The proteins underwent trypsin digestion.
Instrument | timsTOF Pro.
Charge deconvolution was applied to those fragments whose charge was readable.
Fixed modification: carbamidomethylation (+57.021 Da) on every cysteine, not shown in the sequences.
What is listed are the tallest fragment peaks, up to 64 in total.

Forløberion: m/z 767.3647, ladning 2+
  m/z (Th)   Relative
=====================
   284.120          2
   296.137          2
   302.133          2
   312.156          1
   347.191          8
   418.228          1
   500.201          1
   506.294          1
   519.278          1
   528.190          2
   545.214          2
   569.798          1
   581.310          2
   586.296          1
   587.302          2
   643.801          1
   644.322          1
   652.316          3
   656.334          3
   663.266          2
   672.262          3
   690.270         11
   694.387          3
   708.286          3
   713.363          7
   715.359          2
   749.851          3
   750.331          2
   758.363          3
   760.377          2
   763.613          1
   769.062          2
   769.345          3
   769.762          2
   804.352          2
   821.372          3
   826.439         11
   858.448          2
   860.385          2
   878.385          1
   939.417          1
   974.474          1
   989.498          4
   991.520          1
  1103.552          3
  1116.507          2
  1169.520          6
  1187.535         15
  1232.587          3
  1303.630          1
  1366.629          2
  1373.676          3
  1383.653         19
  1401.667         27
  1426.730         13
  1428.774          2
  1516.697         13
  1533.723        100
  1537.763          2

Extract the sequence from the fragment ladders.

The precursor ion (m/z 767.3647, charge 2+) has a neutral mass of 1532.715 Da.

y ladder, starting at 19.018 for water plus a proton, read from the C-terminus:
y? 347.191: +328.173 = an unresolved gap
y? 418.228: +71.037 = A
y? 519.278: +101.050 = T
y? 656.334: +137.056 = H
y? 713.363: +57.029 = G
y? 826.439: +113.076 = L/I
y? 989.498: +163.059 = Y
y? 1103.552: +114.054 = N
y? 1232.587: +129.035 = E
y? 1303.630: +71.043 = A
The whole peptide (MH+) lies 230.09 above the last y ion, matching possibly E + T, or M + V (order not shown)

b series, read from the N-terminus, starting from a proton (1.007):
b? 302.133: +301.126 = possibly D + W (order not shown)
b? 545.214: +243.081 = possibly D + Q, or E + N, or G + W (order not shown)
b? 708.286: +163.072 = Y
b? 821.372: +113.086 = L/I
b? 878.385: +57.013 = G
b? 1116.507: +238.122 = possibly H + T (order not shown)
b? 1187.535: +71.028 = A
b? 1401.667: +214.132 = possibly L/I + T (order not shown)
Remainder from the last b ion to MH+ minus water: 114.04 = N

These steps get as far as [gap 230.09]AENYLGHTA[gap 214.132]N, leaving the gaps open. Any L could be I.

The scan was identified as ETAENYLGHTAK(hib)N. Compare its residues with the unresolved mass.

230.09 Da is ET, whose residues add up to 230.090.
214.132 Da is K(hib), whose residues add up to 214.132.
Peptide mass: 1532.711 Da (calculated).

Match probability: 0.90
Annotation: [(1533.723, "prec"), (1401.667, "b12"), (1383.653, "b12-18"), (1187.535, "b11"), (690.270, "b6-18"), (826.439, "y7"), (347.191, "y2"), (713.363, "y6"), (1169.520, "b11-18"), (989.498, "y8"), (1103.552, "y9"), (708.286, "b6"), (1232.587, "y10"), (821.372, "b7"), (758.363, "prec-18(2+)"), (652.316, "y11(2+)"), (656.334, "y5"), (860.385, "b8-18"), (545.214, "b5"), (302.133, "b3"), (804.352, "b7-17"), (1116.507, "b10"), (296.137, "internal-GHT"), (528.190, "b5-17"), (284.120, "b3-18"), (643.801, "y11-17(2+)"), (1303.630, "y11"), (878.385, "b8"), (418.228, "y3"), (519.278, "y4")]